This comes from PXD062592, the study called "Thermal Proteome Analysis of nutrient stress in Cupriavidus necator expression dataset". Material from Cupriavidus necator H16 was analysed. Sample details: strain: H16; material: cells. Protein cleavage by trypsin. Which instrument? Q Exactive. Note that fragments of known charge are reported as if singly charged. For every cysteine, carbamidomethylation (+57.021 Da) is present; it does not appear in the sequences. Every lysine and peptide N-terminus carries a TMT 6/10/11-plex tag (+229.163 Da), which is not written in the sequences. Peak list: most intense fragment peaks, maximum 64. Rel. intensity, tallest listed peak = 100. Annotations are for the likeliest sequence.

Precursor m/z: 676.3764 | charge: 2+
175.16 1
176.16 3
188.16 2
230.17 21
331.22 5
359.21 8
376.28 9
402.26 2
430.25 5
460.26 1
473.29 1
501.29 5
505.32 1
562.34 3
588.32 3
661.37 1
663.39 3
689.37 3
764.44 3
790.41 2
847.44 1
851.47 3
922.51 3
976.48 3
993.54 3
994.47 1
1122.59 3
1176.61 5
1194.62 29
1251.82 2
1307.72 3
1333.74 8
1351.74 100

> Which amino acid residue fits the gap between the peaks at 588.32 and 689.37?
Difference 101.05, in line with threonine (T) (residue mass 101.05).

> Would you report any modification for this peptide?
Yes (deamidation on Q1).

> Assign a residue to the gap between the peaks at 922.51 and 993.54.
The interval measures 71.03 and matches alanine (A), residue mass 71.04.

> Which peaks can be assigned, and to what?
m/z 376.28: y1 +K
m/z 505.32: y2 +E
m/z 562.34: y3 +G
m/z 663.39: y4 +T
m/z 764.44: y5 +T
m/z 851.47: y6 +S
m/z 922.51: y7 +A
m/z 993.54: y8 +A
m/z 359.21: b1 +Q[Deamidated]
m/z 430.25: b2 +A
m/z 501.29: b3 +A
m/z 588.32: b4 +S
m/z 689.37: b5 +T
m/z 790.41: b6 +T
m/z 847.44: b7 +G
m/z 976.48: b8 +E
m/z 331.22: a1
m/z 402.26: a2
m/z 473.29: a3
m/z 661.37: a5
m/z 1351.74: precursor
m/z 230.17: cleaved tag

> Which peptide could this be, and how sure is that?
Q[Deamidated]AASTTGEK
Confidence in the match: high

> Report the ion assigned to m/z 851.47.
The peak at m/z 851.47 is y6: the last 6 residues (STTGEK), charge 1+.

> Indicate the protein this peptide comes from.
Uncharacterized conserved protein (H16_A2820, Q0K7X3), residues 34 to 42 (shared; other genes: 1).

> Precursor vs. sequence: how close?
m/z calculated: 676.3771. Resulting error: -1.0 ppm.